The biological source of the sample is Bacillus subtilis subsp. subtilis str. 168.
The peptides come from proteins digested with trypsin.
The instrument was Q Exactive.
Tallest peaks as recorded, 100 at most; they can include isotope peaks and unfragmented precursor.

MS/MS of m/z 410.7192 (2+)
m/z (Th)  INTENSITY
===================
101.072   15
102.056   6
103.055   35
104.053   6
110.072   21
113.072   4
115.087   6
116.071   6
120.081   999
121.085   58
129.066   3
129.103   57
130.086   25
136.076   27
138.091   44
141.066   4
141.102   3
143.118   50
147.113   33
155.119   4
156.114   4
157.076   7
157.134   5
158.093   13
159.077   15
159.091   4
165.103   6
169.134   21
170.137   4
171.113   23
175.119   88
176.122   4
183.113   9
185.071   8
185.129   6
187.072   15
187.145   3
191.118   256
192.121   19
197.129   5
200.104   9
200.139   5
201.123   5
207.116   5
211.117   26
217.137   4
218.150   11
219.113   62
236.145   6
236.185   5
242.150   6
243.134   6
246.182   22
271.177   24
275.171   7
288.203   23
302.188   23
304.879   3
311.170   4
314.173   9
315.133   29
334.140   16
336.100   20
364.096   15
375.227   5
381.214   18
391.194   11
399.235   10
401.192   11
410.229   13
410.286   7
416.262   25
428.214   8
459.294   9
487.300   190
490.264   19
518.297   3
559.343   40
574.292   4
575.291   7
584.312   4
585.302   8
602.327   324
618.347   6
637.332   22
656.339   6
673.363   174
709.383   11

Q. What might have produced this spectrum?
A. FADAQIR 0.99

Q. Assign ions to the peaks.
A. 175.119: y1+, 288.203: y2+, 416.262: y3+, 487.300: y4+, 602.327: y5+, 673.363: y6+, 219.113: b2+, 334.140: b3+, 158.093: y1-NH3+, 271.177: y2-NH3+, 399.235: y3-NH3+, 584.312: y5-H2O+, 585.302: y5-NH3+, 656.339: y6-NH3+, 191.118: a2+, 159.077: int AD-CO, 187.072: int AD, 200.104: int AQ, 242.150: int QI, 315.133: int DAQ, 428.214: int DAQI, 101.072: immonium Q, 120.081: immonium F, 121.085: immonium F isotope, 176.122: y1+ isotope, 192.121: a2+ isotope